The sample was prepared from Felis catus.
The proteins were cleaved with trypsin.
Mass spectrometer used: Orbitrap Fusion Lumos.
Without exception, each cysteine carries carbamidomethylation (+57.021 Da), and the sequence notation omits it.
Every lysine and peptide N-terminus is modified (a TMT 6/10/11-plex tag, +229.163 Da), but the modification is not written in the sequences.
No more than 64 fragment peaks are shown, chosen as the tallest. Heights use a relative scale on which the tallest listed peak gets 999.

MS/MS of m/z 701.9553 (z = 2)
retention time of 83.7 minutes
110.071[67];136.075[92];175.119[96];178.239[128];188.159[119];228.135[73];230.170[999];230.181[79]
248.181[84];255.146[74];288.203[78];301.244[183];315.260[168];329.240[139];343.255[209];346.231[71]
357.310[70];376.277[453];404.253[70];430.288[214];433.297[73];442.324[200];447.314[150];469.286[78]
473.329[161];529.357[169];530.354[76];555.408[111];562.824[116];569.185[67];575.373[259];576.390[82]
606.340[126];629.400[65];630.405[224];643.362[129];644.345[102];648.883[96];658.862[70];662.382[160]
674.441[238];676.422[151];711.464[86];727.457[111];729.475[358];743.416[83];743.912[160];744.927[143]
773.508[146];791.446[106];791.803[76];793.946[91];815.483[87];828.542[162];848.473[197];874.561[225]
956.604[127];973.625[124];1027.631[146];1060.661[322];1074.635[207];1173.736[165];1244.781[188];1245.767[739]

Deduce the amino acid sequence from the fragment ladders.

The neutral mass is 1401.896 Da for the 2+ precursor at m/z 701.9553.

y ladder, read from the C-terminal end, beginning with water plus a proton (19.018):
y1 376.277: +357.259 = K(+229.16)
y2 447.314: +71.037 = A
y3 575.373: +128.059 = Q
y4 674.441: +99.068 = V
y5 773.508: +99.067 = V
y6 874.561: +101.053 = T
y7 973.625: +99.064 = V
y8 1060.661: +87.036 = S
From the final y ion to the whole peptide (MH+): 342.24 = L/I with the terminal +229.16

Take a proton (1.007) as the start and read the b series from the N-terminus:
b1 343.255: +342.248 = L/I with the terminal +229.16
b2 430.288: +87.033 = S
b3 529.357: +99.069 = V
b4 630.405: +101.048 = T
b5 729.475: +99.070 = V
b6 828.542: +99.067 = V
b7 956.604: +128.062 = Q
b8 1027.631: +71.027 = A
Gap between the last b ion and the whole peptide (MH+, less water): 357.26 = K(+229.16)

Assigned peptide LSVTVVQAK, theoretical mass 1401.896 Da. Note that the steps do not separate L from I.

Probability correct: 0.99
Annotated peaks: 230.170: whole tag; 315.260: a(1); 343.255: b(1); 376.277: y(1); 430.288: b(2); 447.314: y(2); 529.357: b(3); 575.373: y(3); 630.405: b(4); 674.441: y(4); 711.464: b(5)-18; 729.475: b(5); 773.508: y(5); 828.542: b(6); 874.561: y(6); 956.604: b(7); 973.625: y(7); 1027.631: b(8); 1060.661: y(8)